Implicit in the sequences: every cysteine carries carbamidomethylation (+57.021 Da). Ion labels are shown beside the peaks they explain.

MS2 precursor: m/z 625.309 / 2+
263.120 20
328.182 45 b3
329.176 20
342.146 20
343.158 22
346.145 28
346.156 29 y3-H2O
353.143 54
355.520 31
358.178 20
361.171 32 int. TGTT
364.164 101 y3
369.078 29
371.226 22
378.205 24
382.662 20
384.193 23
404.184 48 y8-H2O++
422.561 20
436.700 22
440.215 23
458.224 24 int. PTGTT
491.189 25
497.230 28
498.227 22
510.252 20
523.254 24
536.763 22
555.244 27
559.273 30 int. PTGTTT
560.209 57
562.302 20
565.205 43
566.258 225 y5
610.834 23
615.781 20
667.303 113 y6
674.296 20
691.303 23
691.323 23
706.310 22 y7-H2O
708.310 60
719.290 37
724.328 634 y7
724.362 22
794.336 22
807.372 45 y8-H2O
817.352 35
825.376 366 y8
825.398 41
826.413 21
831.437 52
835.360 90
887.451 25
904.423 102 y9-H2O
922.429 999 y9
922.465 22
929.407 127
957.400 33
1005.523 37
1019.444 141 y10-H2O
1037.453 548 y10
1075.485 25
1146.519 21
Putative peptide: LVDPTGTTTCGK
ID confidence: 99%
Close rivals: none found
Modified residues: only the fixed ones
Matched intensity: 71%
Neutral mass: 1248.603 Da
Order not fixed by the main ion series: L1-V2, C10-K12

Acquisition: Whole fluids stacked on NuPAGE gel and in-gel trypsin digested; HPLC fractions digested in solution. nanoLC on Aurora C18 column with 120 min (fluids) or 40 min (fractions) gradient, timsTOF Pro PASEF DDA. Protein digestion was performed with trypsin. Instrument | timsTOF Pro.